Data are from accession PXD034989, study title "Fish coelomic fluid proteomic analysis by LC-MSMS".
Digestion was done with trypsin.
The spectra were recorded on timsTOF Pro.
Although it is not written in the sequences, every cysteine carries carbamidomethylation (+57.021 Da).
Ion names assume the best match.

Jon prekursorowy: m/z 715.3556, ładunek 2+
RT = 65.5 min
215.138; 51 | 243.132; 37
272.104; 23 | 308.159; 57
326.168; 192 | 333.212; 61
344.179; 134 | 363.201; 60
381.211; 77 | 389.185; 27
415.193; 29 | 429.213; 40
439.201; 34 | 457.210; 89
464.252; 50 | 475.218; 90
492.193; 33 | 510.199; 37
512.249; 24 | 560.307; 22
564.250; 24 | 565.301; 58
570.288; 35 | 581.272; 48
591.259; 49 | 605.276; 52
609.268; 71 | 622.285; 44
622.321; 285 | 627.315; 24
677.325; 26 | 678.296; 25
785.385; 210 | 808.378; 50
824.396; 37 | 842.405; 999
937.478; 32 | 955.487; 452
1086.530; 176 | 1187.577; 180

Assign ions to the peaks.
215.138 a2, 243.132 b2, 326.168 b3-H2O, 333.212 y3, 344.179 b3, 389.185 GTMV internal, 457.210 b4-H2O, 464.252 y4, 475.218 b4, 565.301 y5, 570.288 b5-H2O, 622.321 y6, 627.315 b6-H2O, 785.385 y7, 824.396 y8-H2O, 842.405 y8, 937.478 y9-H2O, 955.487 y9, 1086.530 y10, 1187.577 y11

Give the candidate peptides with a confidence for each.
ELTMLGYGTMVSK (prob. 99%)

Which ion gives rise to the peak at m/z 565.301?
The ion at m/z 565.301 is y5, corresponding to the last 5 residues (TMVSK), charge 1+.

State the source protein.
Vitellogenin (vtg1, Q92093, Oncorhynchus mykiss), residues 433 to 445; number of other genes with the same peptide: 33.

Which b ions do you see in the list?
b2, b3 and b4.

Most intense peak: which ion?
m/z 842.405 corresponds to y8, i.e. the last 8 residues (GYGTMVSK), charge 1+.